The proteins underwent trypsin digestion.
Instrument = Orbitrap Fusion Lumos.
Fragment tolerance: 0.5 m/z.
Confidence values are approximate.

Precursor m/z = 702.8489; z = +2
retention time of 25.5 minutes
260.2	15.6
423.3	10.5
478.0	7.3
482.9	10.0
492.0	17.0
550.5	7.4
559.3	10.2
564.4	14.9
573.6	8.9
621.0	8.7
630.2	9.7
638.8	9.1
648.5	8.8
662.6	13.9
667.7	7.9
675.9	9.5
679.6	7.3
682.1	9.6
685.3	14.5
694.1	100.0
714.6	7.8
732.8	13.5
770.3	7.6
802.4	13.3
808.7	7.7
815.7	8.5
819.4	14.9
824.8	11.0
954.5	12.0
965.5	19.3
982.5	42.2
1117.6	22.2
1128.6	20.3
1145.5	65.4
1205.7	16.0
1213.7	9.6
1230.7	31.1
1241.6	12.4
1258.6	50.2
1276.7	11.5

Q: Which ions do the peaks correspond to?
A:
mz,ion
260.2,y(2) +IK
423.3,y(3) +Y
714.6,y(5) +QY
1205.7,y(9)
1276.7,y(10) +A
638.8,y(10)(2+)
819.4,b(7)
982.5,b(8) +Y
1145.5,b(9) +Y
1258.6,b(10) +I
559.3,b(5)-NH3
802.4,b(7)-NH3
965.5,b(8)-NH3
1241.6,b(10)-NH3
954.5,a(8)
1117.6,a(9)
1230.7,a(10)
694.1,p-H2O(2+)

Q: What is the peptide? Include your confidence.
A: QAGYRDQYYIK
P(correct): 99%
Other contenders: none close

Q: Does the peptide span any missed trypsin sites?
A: 1 missed: after R5.